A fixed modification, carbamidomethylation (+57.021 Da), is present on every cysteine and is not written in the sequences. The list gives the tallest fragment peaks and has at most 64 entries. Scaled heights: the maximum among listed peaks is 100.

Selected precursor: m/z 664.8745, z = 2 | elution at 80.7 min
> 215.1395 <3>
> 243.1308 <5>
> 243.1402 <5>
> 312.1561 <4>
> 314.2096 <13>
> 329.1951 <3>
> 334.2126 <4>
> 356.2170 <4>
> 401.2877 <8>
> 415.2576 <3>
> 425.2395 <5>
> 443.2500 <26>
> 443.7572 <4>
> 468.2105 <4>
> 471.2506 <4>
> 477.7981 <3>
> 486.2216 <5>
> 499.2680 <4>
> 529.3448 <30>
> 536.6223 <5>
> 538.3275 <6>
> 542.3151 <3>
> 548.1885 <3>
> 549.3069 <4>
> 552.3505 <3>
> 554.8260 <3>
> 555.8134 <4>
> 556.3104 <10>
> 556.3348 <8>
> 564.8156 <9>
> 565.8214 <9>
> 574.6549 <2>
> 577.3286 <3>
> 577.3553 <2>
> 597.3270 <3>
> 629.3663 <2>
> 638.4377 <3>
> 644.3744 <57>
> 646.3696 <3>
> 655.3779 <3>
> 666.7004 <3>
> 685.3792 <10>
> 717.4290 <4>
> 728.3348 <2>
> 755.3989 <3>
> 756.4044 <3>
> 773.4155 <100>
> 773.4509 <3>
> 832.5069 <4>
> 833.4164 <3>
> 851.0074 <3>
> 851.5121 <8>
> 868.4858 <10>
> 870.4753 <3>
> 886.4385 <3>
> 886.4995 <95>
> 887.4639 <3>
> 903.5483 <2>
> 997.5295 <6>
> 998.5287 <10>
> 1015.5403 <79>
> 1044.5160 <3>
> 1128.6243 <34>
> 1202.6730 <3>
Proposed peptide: SLLELEDQLLR - 99%
Theoretical neutral mass: 1327.7347 Da | Intensity explained: 79% | Backbone bonds with an ion: 7 of 10 | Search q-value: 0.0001 | Observed mass: 1327.734 Da | Residues whose order the peaks leave open: S1-L2, L9-R11
Labelled peaks:
- 314.21: b3
- 356.22: int LLE
- 401.29: y3
- 415.26: a4
- 425.24: b4-H2O
- 443.25: b4
- 443.76: y7^2
- 486.22: int LEDQ
- 499.27: y8-H2O^2
- 529.34: y4
- 538.33: b5-H2O
- 555.81: y9-H2O^2
- 556.31: y9-NH3^2
- 556.33: b5
- 564.82: y9^2
- 644.37: y5
- 685.38: b6
- 755.40: y6-H2O
- 773.42: y6
- 868.49: y7-H2O
- 886.50: y7
- 997.53: y8-H2O
- 1015.54: y8
- 1128.62: y9

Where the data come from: The sample is from Adineta vaga. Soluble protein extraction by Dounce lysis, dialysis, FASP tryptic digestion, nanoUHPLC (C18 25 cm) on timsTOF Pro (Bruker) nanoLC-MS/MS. Sample details: material: whole animal soluble protein extract. The peptides result from digestion with trypsin. Spectra from timsTOF Pro.